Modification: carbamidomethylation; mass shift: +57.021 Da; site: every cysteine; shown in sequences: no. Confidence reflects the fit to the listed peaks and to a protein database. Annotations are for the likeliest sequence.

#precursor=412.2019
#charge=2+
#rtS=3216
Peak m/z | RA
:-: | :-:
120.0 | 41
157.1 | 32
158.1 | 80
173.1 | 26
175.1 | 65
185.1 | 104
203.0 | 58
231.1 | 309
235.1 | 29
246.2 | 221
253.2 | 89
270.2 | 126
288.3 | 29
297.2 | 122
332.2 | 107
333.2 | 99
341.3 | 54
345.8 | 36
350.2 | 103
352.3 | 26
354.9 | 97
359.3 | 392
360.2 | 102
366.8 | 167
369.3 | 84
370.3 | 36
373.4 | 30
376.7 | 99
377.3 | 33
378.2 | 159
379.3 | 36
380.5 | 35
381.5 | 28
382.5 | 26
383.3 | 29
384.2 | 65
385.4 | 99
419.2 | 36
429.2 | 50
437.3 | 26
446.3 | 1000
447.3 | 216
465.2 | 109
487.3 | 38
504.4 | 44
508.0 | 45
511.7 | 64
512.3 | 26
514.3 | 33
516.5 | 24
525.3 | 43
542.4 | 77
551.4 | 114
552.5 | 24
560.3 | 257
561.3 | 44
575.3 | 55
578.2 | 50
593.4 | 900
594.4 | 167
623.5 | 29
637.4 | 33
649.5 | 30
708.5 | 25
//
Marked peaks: 175.1 [y1 +R], 246.2 [y2 +A], 359.3 [y3 +L], 446.3 [y4 +S], 593.4 [y5 +F], 297.2 [y5^2], 708.5 [y6 +D], 354.9 [y6^2], 231.1 [b2 +N(deam)D], 378.2 [b3 +F], 465.2 [b4 +S], 578.2 [b5 +L], 341.3 [y3-H2O], 575.3 [y5-H2O], 560.3 [b5-H2O], 350.2 [a3], 120.0 [imm(F)], 379.3 [b3 isotope], 447.3 [y4 isotope], 594.4 [y5 isotope]
Proposed sequence: N(deam)DFSLAR (prob. 99%)
Formula: C35H54N10O13
Calculated monoisotopic mass: 822.3872 Da
Precursor error: +2.5 ppm
Intensity explained: 64%
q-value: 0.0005
From protein: Pyruvate kinase (pyk, Q601E7)
Position in protein: 445-451
Taxon: Mesomycoplasma hyopneumoniae
Precursor neutral mass: 822.389 Da

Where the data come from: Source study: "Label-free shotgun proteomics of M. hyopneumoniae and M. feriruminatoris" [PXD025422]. The study's record names Mesomycoplasma hyopneumoniae 232 and Mycoplasma feriruminatoris. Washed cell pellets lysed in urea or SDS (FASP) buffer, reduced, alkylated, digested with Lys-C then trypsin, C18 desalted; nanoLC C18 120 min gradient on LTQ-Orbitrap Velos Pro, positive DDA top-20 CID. Recorded for this sample: strain: 232; material: cells; medium: Hayflick medium without glucose with 0.5% sodium pyruvate; time: 48 h growth. Digestion of the proteins employed trypsin. Mass spectrometer: LTQ Orbitrap Velos. Fragmentation method: CID. Fragment tolerance: 0.5 m/z.